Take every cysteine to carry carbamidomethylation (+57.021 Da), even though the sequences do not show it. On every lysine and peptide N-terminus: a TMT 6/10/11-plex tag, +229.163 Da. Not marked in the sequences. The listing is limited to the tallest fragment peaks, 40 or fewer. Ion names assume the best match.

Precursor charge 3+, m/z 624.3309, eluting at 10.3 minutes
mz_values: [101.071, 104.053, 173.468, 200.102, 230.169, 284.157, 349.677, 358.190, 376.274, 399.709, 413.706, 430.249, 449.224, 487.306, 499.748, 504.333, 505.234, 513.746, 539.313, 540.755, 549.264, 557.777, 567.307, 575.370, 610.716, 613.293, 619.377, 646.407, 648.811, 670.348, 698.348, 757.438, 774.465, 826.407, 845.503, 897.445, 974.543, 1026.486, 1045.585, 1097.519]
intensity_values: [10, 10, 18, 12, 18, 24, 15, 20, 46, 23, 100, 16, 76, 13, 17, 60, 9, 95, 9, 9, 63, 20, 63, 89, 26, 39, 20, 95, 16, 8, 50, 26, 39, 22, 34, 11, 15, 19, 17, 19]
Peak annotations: immonium Q = 101.07, immonium M = 104.05, internal QA = 200.10, cleaved tag = 230.17, b3++ = 284.16, b4++ = 349.68, y1 = 376.27, b5++ = 413.71, b2 = 430.25, b6++ = 449.22, y2-NH3 = 487.31, y2 = 504.33, b7-NH3++ = 505.23, b7++ = 513.75, a3 = 539.31, b8-NH3++ = 540.76, b8++ = 549.26, b3 = 567.31, y3 = 575.37, b9++ = 613.29, y4 = 646.41, b10++ = 648.81, a4 = 670.35, b4 = 698.35, y5-NH3 = 757.44, y5 = 774.47, b5 = 826.41, y6 = 845.50, b6 = 897.45, y7 = 974.54, b7 = 1026.49, y8 = 1045.59, b8 = 1097.52
Sequences that fit:
* AEHMQAEAQAAQK (prob. 0.99)
Mods: only the fixed ones
Elemental formula: C73[13C]8H133N21[15N]2O25S
Calculated monoisotopic mass: 1869.9773 Da
Error: -3.4 ppm
Bonds covered: 11 of 12
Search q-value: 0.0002
From protein: MIF4G domain-containing protein (CTHT_0071550, G0SFP0)
Observed mass: 1869.971 Da
Order not fixed by the main ion series: A1-E2

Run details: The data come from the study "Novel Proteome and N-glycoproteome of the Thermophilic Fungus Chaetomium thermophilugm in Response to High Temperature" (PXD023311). The analysed material came from Thermochaetoides thermophila. The sample: strain: CGMCC 3.17990; material: mycelium; medium: CCM medium; time: 3 days growth; temperature: 30, 50 and 55 °C mixed in one TMT set; fraction: 10. Proteolytic enzyme: trypsin. Fragment spectra were generated by HCD and measured on Q Exactive Plus.